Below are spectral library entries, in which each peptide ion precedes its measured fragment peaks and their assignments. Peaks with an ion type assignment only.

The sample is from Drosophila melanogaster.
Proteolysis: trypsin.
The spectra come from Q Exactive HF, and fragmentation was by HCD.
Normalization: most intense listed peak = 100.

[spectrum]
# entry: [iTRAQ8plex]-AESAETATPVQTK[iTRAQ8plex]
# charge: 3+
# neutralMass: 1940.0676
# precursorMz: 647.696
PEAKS
[101.070,35] immonium Q
[102.054,24] immonium E
[305.207,41] intact tag
[348.248,100] a1
[376.242,59] b1
[451.310,71] y1
[505.283,27] b2
[552.360,32] y2
[574.306,10] b3-H2O
[592.314,18] b3
[663.356,32] b4
[680.414,18] y3
[792.386,45] b5
[875.427,9] b6-H2O
[876.526,19] y5
Assignment confidence: 0.99

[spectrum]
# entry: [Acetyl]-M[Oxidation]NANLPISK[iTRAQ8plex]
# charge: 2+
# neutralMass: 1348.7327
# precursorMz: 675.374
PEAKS
[162.056,5] a1
[190.051,100] b1
[240.095,12] b2-CH4SO
[300.128,19] internal NAN
[304.093,42] b2
[311.132,4] b3-CH4SO
[375.129,27] b3
[413.207,5] internal NANL
[451.311,23] y1
[538.254,11] b5-CH4SO
[538.342,21] y2
[602.255,6] b5
[748.480,39] y4
Assignment confidence: 0.99